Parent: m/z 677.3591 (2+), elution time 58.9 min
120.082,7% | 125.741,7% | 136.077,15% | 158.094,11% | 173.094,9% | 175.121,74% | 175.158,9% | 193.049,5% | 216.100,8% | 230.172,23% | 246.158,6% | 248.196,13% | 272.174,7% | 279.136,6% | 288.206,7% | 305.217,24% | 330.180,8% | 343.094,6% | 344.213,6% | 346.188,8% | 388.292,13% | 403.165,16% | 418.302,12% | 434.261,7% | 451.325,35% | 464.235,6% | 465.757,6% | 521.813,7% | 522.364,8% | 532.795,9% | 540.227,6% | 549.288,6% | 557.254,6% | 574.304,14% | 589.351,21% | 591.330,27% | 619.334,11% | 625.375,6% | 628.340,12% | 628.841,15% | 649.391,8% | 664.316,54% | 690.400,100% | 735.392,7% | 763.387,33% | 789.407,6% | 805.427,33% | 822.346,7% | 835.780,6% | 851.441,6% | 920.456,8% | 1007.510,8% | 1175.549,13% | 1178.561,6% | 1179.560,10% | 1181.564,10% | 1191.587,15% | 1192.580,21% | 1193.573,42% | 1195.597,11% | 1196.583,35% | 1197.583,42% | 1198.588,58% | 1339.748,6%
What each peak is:
175.121: y1+
246.158: y2+
591.330: y5+
690.400: y6+
805.427: y7+
920.456: y8+
434.261: b1+
549.288: b2+
664.316: b3+
763.387: b4+
1007.510: b6+
158.094: y1-NH3+
330.180: y3-NH3+
574.304: y5-NH3+
735.392: a4+
120.082: imm. F
305.217: whole tag
Rank 1: [TMTpro]-EDDVPFTAR 0.99
Mass error: +10.3 ppm | Share of listed intensity explained: 41% | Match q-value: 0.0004 | From protein: GATOR1 complex protein NPRL3 (Nprl3, Q8VIJ8) | Position in protein: 425-433 | Species: Mus musculus | Residues whose order the peaks leave open: P5-F6

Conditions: Material from Mus musculus was analysed. Sample details: run type: fraction series; material: neocortex; fraction: basic pH fraction 30. Protein cleavage by trypsin. The mass spectrometer used was Orbitrap Exploris 480, with HCD as the fragmentation method.